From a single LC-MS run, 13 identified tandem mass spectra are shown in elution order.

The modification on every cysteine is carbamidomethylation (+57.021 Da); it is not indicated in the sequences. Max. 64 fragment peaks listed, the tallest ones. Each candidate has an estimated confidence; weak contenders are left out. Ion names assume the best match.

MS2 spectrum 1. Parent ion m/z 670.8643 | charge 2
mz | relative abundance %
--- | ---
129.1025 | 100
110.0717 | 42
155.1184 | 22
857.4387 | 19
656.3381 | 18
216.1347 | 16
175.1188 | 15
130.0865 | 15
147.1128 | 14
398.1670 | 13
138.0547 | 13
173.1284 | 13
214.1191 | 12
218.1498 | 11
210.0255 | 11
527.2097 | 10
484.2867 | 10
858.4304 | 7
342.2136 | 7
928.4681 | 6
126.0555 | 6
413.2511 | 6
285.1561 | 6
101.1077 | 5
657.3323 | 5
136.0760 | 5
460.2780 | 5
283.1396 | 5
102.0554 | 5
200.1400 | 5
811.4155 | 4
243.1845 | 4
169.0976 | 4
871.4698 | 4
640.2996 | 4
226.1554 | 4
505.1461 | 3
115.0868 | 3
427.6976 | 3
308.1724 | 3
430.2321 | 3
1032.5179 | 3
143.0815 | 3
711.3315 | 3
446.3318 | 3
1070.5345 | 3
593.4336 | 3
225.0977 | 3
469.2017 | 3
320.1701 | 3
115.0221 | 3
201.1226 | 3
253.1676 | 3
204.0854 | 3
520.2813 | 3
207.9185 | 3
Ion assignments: 147.1128 = y1 +K, 218.1498 = y2 +A, 460.2780 = y4 +EL, 857.4387 = y8, 928.4681 = y9 +A, 1070.5345 = y11 +AA, 200.1400 = b2 +KA, 342.2136 = b4 +AA, 413.2511 = b5 +A, 484.2867 = b6 +A, 129.1025 = y1-H2O, 130.0865 = y1-NH3, 201.1226 = y2-NH3, 253.1676 = b3-H2O, 101.1077 = a1, 243.1845 = a3, 214.1191 = int(AAA), 283.1396 = int(PAN), 285.1561 = int(AAAA), 398.1670 = int(PAND), 527.2097 = int(PANDE), 102.0554 = imm E
Sequence: KAAAAAPANDELAK (prob. 99%)

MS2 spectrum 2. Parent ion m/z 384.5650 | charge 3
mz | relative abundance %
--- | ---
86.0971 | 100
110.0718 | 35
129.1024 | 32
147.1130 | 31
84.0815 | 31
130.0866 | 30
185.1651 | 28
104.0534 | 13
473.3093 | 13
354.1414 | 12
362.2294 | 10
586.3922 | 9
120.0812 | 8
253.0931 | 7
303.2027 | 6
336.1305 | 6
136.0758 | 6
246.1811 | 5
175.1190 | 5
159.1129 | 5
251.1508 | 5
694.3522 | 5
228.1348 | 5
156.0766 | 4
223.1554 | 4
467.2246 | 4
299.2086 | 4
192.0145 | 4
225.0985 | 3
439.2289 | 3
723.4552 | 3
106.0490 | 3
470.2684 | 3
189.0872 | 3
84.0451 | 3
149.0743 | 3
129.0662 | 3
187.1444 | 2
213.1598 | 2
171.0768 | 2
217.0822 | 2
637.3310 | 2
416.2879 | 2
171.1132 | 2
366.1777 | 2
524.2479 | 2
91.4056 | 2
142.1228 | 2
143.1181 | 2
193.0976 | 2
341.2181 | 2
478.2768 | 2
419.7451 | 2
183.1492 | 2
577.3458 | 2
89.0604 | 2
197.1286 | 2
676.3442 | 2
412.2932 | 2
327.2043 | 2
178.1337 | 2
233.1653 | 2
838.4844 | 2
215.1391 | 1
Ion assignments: 147.1130 = y1 +K, 246.1811 = y2 +V, 303.2027 = y3 +G, 416.2879 = y4 +L, 473.3093 = y5 +G, 586.3922 = y6 +L, 723.4552 = y7 +H, 362.2294 = y7^2, 838.4844 = y8 +D, 419.7451 = y8^2, 470.2684 = y9^2 +T, 213.1598 = b2 +VI, 129.1024 = y1-H2O, 130.0866 = y1-NH3, 185.1651 = a2, 143.1181 = int(LG-CO), 171.1132 = int(LG), 187.1444 = int(IT-CO), 189.0872 = int(TD-CO), 197.1286 = int(IT-H2O), 215.1391 = int(IT), 217.0822 = int(TD), 223.1554 = int(HL-CO), 225.0985 = int(DH-CO), 228.1348 = int(GLG), 251.1508 = int(HL), 253.0931 = int(DH), 327.2043 = int(GLGV), 336.1305 = int(TDH-H2O), 341.2181 = int(LGLG), 354.1414 = int(TDH), 366.1777 = int(DHL), 467.2246 = int(ITDH), 84.0815 = imm K-NH3, 86.0971 = imm L/I, 110.0718 = imm H
Sequence: VITDHLGLGVK (prob. 99%)

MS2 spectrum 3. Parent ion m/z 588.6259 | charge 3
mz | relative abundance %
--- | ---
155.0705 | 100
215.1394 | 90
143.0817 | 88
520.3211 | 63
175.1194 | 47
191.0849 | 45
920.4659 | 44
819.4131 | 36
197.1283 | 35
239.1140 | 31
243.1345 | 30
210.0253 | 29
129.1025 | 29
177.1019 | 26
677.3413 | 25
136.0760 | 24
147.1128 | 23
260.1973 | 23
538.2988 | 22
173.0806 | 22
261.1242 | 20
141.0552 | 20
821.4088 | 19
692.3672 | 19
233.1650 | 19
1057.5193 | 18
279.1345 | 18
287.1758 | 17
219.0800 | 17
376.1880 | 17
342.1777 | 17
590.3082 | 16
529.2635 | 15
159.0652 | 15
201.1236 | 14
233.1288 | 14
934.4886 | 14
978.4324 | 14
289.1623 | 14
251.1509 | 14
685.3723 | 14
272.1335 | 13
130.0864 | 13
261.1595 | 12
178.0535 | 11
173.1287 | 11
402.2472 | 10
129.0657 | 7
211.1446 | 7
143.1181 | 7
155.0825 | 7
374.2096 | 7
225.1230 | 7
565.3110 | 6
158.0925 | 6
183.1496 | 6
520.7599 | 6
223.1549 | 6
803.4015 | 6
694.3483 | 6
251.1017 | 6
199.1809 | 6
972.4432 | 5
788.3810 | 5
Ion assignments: 175.1194 = y1 +R, 538.2988 = y4 +SYL, 819.4131 = y7 +GSH, 920.4659 = y8 +T, 1057.5193 = y9 +H, 529.2635 = y9^2, 219.0800 = b2 +SM, 158.0925 = y1-NH3, 191.0849 = a2, 376.1880 = int(FLD), 136.0760 = imm Y
Sequence: SMFLDLHTGSHSYLR (prob. 90%)

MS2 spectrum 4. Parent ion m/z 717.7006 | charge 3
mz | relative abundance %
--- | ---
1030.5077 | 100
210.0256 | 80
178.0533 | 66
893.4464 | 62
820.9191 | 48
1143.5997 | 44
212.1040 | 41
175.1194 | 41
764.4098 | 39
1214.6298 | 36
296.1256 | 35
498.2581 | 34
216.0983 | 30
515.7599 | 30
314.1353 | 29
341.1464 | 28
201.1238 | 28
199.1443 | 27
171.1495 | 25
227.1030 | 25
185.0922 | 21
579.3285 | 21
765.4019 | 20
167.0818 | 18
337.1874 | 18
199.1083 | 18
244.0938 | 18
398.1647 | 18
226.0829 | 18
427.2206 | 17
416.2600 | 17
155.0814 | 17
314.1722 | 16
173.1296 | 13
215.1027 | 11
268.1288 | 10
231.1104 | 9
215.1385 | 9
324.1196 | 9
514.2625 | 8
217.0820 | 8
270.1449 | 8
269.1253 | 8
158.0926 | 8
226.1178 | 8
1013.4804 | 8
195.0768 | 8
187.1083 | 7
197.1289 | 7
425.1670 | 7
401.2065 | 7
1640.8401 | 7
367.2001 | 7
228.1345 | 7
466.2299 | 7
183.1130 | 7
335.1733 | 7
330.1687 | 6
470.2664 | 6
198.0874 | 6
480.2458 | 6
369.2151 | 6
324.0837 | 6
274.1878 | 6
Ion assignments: 175.1194 = y1 +R, 416.2600 = y4 +GLA, 579.3285 = y5 +Y, 764.4098 = y7 +NA, 893.4464 = y8 +E, 1030.5077 = y9 +H, 515.7599 = y9^2, 1143.5997 = y10 +I, 1214.6298 = y11 +A, 1640.8401 = y15, 820.9191 = y15^2, 158.0926 = y1-NH3, 1013.4804 = y9-NH3, 269.1253 = int(GPN), 296.1256 = int(EPS-H2O), 314.1353 = int(EPS), 314.1722 = int(ELA), 330.1687 = int(SEL), 341.1464 = int(PNE), 398.1647 = int(GPNE), 401.2065 = int(SELA), 427.2206 = int(PSEL), 498.2581 = int(PSELA)
Sequence: IGPNEPSELAIHENAYGLAR (prob. 90%)

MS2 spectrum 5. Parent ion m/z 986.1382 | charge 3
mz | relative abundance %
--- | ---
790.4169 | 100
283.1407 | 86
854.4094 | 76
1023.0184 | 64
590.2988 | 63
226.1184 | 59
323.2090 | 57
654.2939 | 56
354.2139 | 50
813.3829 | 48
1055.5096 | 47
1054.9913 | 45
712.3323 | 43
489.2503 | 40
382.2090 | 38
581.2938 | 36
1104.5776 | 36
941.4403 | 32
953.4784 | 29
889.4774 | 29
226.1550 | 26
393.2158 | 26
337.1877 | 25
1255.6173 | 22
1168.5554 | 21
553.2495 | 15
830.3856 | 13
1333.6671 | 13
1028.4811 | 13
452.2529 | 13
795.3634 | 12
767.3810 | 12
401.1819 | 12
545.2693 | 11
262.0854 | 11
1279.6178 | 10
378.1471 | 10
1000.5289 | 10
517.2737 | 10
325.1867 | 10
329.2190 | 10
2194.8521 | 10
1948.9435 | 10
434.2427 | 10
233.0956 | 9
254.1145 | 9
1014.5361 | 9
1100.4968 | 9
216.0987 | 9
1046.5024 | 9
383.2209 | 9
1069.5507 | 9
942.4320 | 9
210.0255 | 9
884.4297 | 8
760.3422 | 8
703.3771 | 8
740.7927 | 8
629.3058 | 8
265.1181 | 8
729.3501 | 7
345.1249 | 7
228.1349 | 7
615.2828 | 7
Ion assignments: 393.2158 = y3 +M(ox)VK, 553.2495 = y4 +C, 654.2939 = y5 +T, 767.3810 = y6 +I, 854.4094 = y7 +S, 953.4784 = y8 +V, 1168.5554 = y10 +SQ, 1054.9913 = y18^2, 283.1407 = b3 +GPQ, 382.2090 = b4 +V, 545.2693 = b5 +Y, 329.2190 = y3-CH4SO, 489.2503 = y4-CH4SO, 590.2988 = y5-CH4SO, 703.3771 = y6-CH4SO, 790.4169 = y7-CH4SO, 889.4774 = y8-CH4SO, 1104.5776 = y10-CH4SO, 1279.6178 = y11-NH3, 1333.6671 = y12-CH4SO, 1046.5024 = y18-NH3^2, 760.3422 = b7-NH3, 830.3856 = b8-H2O, 354.2139 = a4, 517.2737 = a5, 323.2090 = int(PPK), 325.1867 = int(PQV), 401.1819 = int(TMAP), 452.2529 = int(PPKE), 581.2938 = int(PPKEE), 615.2828 = int(PKEEM), 712.3323 = int(PPKEEM)
Sequence: GPQVYTMAPPKEEMTQSQVSITCM(ox)VK (prob. 90%)

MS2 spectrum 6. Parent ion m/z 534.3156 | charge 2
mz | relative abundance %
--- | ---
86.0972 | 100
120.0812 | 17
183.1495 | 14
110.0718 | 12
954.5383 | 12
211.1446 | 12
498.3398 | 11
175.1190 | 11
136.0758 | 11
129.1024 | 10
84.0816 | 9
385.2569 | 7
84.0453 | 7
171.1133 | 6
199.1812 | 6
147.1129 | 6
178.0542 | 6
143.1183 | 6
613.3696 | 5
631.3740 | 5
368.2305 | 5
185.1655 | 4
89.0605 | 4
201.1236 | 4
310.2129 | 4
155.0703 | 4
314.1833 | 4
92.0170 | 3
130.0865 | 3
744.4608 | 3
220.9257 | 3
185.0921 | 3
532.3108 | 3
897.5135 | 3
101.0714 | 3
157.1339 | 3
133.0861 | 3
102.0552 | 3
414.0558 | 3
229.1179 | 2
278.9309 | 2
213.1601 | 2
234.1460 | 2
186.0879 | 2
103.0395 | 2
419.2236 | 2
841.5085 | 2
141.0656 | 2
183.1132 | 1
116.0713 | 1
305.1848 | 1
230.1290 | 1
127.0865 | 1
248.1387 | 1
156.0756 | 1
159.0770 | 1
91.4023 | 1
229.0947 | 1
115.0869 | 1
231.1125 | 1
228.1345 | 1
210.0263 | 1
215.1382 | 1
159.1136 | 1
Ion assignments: 175.1190 = y1 +R, 385.2569 = y3 +PL, 498.3398 = y4 +L, 613.3696 = y5 +D, 897.5135 = y9, 954.5383 = y10 +G, 171.1133 = b2 +IG, 228.1345 = b3 +G, 368.2305 = y3-NH3, 143.1183 = a2, 183.1495 = int(LP-CO), 201.1236 = int(LD-CO), 211.1446 = int(LP), 229.0947 = int(GGGG), 229.1179 = int(LD), 86.0972 = imm L/I
Sequence: IGGGGLDLPLR (prob. 99%)

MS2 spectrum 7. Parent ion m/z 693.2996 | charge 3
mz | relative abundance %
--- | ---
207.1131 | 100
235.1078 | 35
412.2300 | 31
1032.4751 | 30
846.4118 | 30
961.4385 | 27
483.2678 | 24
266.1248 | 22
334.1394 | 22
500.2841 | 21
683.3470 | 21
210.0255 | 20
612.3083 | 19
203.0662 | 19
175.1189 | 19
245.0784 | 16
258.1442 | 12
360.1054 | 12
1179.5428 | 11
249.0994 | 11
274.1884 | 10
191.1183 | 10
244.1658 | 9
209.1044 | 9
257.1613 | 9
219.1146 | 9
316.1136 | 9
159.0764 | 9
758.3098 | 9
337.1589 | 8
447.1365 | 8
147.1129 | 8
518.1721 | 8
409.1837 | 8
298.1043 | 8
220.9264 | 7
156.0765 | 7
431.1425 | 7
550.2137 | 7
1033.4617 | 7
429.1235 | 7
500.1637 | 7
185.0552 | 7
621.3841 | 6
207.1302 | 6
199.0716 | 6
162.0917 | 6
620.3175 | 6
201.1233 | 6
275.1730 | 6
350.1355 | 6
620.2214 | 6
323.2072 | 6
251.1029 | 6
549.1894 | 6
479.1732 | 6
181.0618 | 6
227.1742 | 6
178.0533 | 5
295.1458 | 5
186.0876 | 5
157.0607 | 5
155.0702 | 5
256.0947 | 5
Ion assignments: 147.1129 = y1 +K, 275.1730 = y2 +Q, 412.2300 = y3 +H, 483.2678 = y4 +A, 612.3083 = y5 +E, 683.3470 = y6 +A, 846.4118 = y7 +Y, 961.4385 = y8 +D, 1032.4751 = y9 +A, 1179.5428 = y10 +F, 235.1078 = b2 +YA, 257.1613 = y2-H2O, 258.1442 = y2-NH3, 207.1131 = a2, 159.0764 = int(AS), 185.0552 = int(SD-H2O), 191.1183 = int(AF-CO), 203.0662 = int(SD), 209.1044 = int(AH), 219.1146 = int(AF), 245.0784 = int(DE), 266.1248 = int(HQ), 295.1458 = int(FF), 298.1043 = int(EDA-H2O), 316.1136 = int(EDA), 334.1394 = int(DAF), 350.1355 = int(ADY), 360.1054 = int(DED), 409.1837 = int(AEAH), 431.1425 = int(DEDA), 447.1365 = int(SDED)
Sequence: YASDEDAFFADYAEAHQK (prob. 99%)

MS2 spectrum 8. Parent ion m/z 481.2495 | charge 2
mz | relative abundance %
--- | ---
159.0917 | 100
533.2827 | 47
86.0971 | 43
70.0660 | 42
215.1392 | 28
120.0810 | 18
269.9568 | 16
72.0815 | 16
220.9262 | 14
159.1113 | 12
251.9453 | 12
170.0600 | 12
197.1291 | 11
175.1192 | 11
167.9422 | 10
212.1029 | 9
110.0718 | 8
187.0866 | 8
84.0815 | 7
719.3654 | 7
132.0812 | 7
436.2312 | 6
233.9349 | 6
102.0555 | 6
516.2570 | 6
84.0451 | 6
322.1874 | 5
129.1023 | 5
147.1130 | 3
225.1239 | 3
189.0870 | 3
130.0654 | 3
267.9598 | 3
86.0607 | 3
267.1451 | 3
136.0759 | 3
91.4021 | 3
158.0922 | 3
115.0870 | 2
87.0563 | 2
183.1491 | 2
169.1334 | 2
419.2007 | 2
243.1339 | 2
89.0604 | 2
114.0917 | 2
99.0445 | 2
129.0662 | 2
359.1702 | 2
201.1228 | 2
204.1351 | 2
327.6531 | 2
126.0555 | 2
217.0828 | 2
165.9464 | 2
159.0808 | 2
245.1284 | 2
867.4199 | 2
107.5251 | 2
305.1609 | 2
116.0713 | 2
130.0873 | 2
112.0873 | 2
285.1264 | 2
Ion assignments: 175.1192 = y1 +R, 322.1874 = y2 +F, 436.2312 = y3 +N, 533.2827 = y4 +P, 267.1451 = y4^2, 719.3654 = y5 +W, 243.1339 = b2 +EL, 158.0922 = y1-NH3, 305.1609 = y2-NH3, 419.2007 = y3-NH3, 516.2570 = y4-NH3, 225.1239 = b2-H2O, 102.0555 = a1, 215.1392 = a2, 212.1029 = int(PN), 359.1702 = int(PNF), 70.0660 = imm P, 84.0451 = imm E-H2O, 86.0971 = imm L/I, 87.0563 = imm N, 112.0873 = imm R-NH3, 120.0810 = imm F, 159.0917 = imm W
Sequence: ELWPNFR (prob. 95%)

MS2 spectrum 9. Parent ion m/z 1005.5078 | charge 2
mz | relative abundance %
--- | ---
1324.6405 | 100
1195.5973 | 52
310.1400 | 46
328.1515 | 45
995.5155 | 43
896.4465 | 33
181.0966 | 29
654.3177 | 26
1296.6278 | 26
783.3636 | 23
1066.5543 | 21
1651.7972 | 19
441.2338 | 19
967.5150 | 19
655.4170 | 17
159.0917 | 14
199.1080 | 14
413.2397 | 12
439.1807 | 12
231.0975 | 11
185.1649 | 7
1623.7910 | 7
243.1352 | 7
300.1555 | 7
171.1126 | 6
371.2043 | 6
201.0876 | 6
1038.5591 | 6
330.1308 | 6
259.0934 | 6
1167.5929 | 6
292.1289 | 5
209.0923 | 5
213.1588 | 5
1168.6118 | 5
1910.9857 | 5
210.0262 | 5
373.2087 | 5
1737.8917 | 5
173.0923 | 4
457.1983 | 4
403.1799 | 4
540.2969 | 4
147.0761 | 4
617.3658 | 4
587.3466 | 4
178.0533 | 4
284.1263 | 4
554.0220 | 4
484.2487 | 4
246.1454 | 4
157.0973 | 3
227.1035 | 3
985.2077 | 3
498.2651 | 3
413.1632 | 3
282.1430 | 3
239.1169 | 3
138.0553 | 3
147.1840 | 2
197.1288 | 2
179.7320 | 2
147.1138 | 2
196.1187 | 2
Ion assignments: 147.0761 = y2 +GA, 246.1454 = y3 +V, 371.2043 = b3 +VDR, 654.3177 = b6 +PAD, 783.3636 = b7 +E, 896.4465 = b8 +I, 995.5155 = b9 +V, 498.2651 = b9^2, 1066.5543 = b10 +A, 1195.5973 = b11 +E, 1324.6405 = b12 +E, 1651.7972 = b15 +PTE, 1038.5591 = a10, 1623.7910 = a15, 157.0973 = int(VG), 171.1126 = int(VA), 173.0923 = int(AE-CO), 181.0966 = int(PT-H2O), 185.1649 = int(IV-CO), 199.1080 = int(PT), 201.0876 = int(AE), 209.0923 = int(EP-H2O), 213.1588 = int(IV), 227.1035 = int(EP), 231.0975 = int(TE), 243.1352 = int(EI), 259.0934 = int(EE), 282.1430 = int(VAE-H2O), 284.1263 = int(PAD), 300.1555 = int(VAE), 310.1400 = int(EPT-H2O), 328.1515 = int(EPT), 330.1308 = int(AEE), 413.2397 = int(EIVA), 441.2338 = int(PTEI)
Sequence: VDRPADEIVAEEPTEIVGA (prob. 99%)

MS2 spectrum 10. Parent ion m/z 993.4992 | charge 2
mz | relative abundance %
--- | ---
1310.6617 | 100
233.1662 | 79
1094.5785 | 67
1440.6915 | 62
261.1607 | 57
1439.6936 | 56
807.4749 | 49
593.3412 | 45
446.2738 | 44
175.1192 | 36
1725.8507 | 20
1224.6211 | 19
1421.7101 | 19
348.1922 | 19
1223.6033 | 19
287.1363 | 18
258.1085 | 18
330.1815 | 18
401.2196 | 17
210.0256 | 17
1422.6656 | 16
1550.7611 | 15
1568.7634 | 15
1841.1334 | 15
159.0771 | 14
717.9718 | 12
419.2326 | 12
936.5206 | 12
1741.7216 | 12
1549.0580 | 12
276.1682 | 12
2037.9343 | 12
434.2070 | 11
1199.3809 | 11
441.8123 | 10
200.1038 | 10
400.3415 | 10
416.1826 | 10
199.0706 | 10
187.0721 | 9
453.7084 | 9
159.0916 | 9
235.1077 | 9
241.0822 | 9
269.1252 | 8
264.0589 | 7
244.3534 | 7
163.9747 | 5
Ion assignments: 175.1192 = y1 +R, 276.1682 = y2 +T, 446.2738 = y4 +GL, 593.3412 = y5 +F, 807.4749 = y7 +TL, 936.5206 = y8 +E, 1094.5785 = y10 +TG, 1310.6617 = y12 +SE, 1439.6936 = y13 +E, 1725.8507 = y16 +SAQ, 261.1607 = b2 +IF, 348.1922 = b3 +S, 419.2326 = b4 +A, 1421.7101 = y13-H2O, 1422.6656 = y13-NH3, 1550.7611 = y14-NH3, 330.1815 = b3-H2O, 401.2196 = b4-H2O, 233.1662 = a2, 159.0771 = int(SA), 187.0721 = int(GE), 200.1038 = int(AQ), 235.1077 = int(FS), 258.1085 = int(QE), 269.1252 = int(SAQ-H2O), 287.1363 = int(SAQ), 434.2070 = int(FSAQ), 1440.6915 = y13 iso1
Sequence: IFSAQESETGETLFGLTR (prob. 99%)

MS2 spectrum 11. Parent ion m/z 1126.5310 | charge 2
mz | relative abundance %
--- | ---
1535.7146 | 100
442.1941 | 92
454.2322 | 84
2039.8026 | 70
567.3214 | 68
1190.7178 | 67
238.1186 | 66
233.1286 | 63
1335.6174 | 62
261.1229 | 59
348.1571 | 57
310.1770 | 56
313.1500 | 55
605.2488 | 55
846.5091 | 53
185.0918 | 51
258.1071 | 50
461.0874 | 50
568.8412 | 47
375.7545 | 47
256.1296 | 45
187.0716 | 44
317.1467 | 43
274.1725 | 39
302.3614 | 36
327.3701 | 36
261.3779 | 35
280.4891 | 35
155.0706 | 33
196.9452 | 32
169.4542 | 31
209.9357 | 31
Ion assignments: 310.1770 = y2 +YK, 454.2322 = y4 +SG, 567.3214 = y5 +L, 261.1229 = b2 +YP, 348.1571 = b3 +S, 605.2488 = b6 +AGE, 233.1286 = a2, 238.1186 = int(PSA-H2O), 256.1296 = int(PSA), 258.1071 = int(AGE), 313.1500 = int(PSAG), 442.1941 = int(PSAGE)
Sequence: YPSAGELSILDTCYDLSGYK (prob. 90%)

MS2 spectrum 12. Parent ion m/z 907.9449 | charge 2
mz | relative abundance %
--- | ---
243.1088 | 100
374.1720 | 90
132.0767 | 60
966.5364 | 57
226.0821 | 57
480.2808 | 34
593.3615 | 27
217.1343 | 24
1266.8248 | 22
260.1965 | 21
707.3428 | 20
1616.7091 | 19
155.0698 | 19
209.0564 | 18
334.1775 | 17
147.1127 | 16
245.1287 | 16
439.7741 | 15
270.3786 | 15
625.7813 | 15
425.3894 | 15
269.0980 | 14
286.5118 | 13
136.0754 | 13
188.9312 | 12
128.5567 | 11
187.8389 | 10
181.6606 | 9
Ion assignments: 147.1127 = y1 +K, 260.1965 = y2 +L, 480.2808 = y4 +GY, 593.3615 = y5 +I, 966.5364 = y8 +PFE, 243.1088 = b2 +NQ, 226.0821 = b2-NH3, 217.1343 = int(PF-CO), 245.1287 = int(PF), 334.1775 = int(IGY), 374.1720 = int(PFE), 707.3428 = int(PFEIGY), 136.0754 = imm Y
Sequence: NQFEGCLPFEIGYLK (prob. 90%)

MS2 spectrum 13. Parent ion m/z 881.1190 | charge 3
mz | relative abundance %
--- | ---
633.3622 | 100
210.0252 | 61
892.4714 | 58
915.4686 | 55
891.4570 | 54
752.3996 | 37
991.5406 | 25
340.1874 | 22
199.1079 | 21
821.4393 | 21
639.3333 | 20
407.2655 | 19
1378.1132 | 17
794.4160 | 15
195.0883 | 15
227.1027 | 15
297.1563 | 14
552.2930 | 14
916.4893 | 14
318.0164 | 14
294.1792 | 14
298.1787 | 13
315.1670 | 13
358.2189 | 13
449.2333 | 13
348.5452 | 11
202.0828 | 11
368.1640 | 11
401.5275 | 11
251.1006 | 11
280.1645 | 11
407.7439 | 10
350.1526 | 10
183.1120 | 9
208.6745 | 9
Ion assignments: 294.1792 = y2 +FK, 407.2655 = y3 +L, 633.3622 = y5 +PE, 821.4393 = y7 +ST, 892.4714 = y8 +A, 991.5406 = y9 +V, 195.0883 = b2 +HG, 552.2930 = b5 +PLF, 639.3333 = b6 +S, 752.3996 = b7 +L, 915.4686 = b8 +Y, 449.2333 = b8-H2O^2, 199.1079 = int(PT), 227.1027 = int(PE), 340.1874 = int(PEL)
Sequence: HGPLFSLYFGSM(ox)PTVVASTPELFK (prob. 90%)

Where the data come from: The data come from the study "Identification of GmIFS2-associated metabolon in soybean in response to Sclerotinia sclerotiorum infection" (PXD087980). Organism of origin: Glycine max. The sample: strain: Williams 82; material: stem; genotype: GmIFS2-YFP transgenic; treatment: Sclerotinia sclerotiorum infection; extract: anti-GFP co-immunoprecipitation. The enzyme used for digestion was trypsin. Data acquired on Q Exactive.